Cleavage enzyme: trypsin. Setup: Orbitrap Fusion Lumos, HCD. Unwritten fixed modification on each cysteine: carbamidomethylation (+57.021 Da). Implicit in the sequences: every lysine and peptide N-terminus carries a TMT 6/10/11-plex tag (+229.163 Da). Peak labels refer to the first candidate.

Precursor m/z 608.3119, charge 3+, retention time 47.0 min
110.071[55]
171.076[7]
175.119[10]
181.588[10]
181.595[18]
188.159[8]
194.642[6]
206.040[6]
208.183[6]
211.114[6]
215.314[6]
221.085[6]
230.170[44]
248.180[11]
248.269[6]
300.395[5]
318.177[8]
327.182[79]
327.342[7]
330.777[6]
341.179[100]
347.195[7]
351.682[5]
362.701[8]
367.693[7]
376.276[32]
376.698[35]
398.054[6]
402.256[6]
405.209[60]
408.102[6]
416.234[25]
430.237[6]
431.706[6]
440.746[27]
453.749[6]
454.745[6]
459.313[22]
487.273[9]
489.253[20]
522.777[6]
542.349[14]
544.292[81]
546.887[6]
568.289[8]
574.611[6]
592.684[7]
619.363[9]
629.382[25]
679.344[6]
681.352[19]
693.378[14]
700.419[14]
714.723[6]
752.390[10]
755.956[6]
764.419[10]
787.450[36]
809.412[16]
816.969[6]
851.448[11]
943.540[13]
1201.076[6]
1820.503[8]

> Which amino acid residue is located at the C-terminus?
Lysine, symbol K.

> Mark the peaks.
376.28 y1 +K
416.23 b2 +AD
487.27 b3 +A
544.29 b4 +G
681.35 b5 +H
341.18 b5++
752.39 b6 +A
376.70 b6++
809.41 b7 +G
405.21 b7++
454.75 b8++ +V
459.31 y2-CH4SO
693.38 y4-CH4SO
764.42 y5-CH4SO
851.45 y6-CH4SO
367.69 b6-H2O++
489.25 b9-H2O++
568.29 b11-H2O++
110.07 immonium H
230.17 whole tag

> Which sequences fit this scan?
ADAGHAGVSASM[Oxidation]M[Oxidation]K - 99%

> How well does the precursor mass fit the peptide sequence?
The computed m/z is 608.3112; the error is therefore +1.1 ppm.